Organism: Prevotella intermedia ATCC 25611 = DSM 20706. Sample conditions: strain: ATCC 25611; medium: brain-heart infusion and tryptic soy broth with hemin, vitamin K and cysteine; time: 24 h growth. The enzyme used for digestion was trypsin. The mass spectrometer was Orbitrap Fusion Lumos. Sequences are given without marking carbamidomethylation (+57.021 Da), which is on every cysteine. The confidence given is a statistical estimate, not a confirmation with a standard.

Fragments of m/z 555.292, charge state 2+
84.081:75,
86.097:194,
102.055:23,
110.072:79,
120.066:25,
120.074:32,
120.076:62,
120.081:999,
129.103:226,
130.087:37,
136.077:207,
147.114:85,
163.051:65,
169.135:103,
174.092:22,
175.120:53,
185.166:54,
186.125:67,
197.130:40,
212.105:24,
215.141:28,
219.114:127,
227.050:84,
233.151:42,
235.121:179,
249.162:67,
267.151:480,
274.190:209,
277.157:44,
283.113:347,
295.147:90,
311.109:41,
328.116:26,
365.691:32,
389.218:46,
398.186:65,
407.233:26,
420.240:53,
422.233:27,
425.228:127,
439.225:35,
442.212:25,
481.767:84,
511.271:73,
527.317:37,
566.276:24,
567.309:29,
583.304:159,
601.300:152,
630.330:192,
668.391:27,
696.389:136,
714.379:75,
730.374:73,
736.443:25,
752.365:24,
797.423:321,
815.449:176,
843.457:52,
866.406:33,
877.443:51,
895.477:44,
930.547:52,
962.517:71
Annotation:
y1: 120.066
y2: 233.151
y5: 630.330
y7: 815.449
y8: 962.517
y8^2: 481.767
b2: 295.147
b6: 714.379
b7: 877.443
b7^2: 439.225
y1-18: 102.055
y2-18: 215.141
a2: 267.151
internal GK: 186.125
internal PH: 235.121
internal YL-28: 249.162
internal YL: 277.157
internal PHY: 398.186
internal GKPH: 420.240
internal PHYL: 511.271
K-17 immonium: 84.081
L/I immonium: 86.097
H immonium: 110.072
F immonium: 120.081
Y immonium: 136.077
Likeliest peptide: FFGKPHYLT
Est. probability: 0.98
Could also be: none in contention
Chemical formula: C56H76N12O12
Theoretical neutral mass: 1108.5706 Da
Explained intensity: 53%
Backbone bonds with an ion: 6 of 8
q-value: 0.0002